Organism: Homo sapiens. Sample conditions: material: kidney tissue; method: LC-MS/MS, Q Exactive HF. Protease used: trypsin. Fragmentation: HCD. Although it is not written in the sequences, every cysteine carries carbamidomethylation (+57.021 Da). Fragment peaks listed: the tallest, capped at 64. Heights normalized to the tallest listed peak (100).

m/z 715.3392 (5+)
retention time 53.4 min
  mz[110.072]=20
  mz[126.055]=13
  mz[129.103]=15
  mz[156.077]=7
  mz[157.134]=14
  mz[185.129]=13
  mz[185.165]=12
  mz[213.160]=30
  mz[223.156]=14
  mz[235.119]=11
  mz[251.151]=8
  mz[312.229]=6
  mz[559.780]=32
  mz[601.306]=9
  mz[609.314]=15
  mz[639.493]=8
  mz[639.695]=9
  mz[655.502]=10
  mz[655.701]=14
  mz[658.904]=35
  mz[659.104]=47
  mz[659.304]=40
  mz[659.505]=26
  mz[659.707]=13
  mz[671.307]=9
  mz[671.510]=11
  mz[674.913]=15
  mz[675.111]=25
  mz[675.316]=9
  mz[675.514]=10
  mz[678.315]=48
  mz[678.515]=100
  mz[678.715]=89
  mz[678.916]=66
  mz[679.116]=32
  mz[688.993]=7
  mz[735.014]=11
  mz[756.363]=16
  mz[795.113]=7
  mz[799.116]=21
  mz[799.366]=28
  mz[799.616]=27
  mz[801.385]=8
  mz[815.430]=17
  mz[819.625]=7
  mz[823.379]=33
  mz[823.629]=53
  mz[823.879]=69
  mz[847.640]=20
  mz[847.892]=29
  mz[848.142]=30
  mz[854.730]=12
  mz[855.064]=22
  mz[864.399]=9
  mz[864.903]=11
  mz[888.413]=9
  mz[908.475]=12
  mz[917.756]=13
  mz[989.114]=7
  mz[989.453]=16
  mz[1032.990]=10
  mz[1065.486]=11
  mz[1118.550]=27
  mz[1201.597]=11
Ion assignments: y11^2 at 756.363, y13^2 at 864.399, y16^2 at 1032.990, y16^3 at 688.993, y19^3 at 801.385, y20^3 at 854.730, y21^3 at 888.413, y24^3 at 989.114, y27^5 at 658.904, y28^5 at 678.315, b2 at 185.129, a2 at 157.134, imm H at 110.072, y27^5 M+1 at 659.104, y27^5 M+2 at 659.304, y27^5 M+3 at 659.505, y28^5 M+1 at 678.515, y28^5 M+2 at 678.715, y28^5 M+3 at 678.916, y20^3 M+1 at 855.064, y13^2 M+1 at 864.903, y24^3 M+1 at 989.453
Call: LAPPPMSQSTCSLHSIHSEWQERPLCEHTR at M+1 [0.90]
PTMs: only the fixed ones
Elemental formula: C151H235N47O48S3
Calculated monoisotopic mass: 3570.6555 Da
Intensity explained: 45%
Bonds covered: 9 of 29
Protein: Protein ITPRID2 (ITPRID2, P28290)
Species: Homo sapiens
Neutral mass: 3571.660 Da (M+1 peak)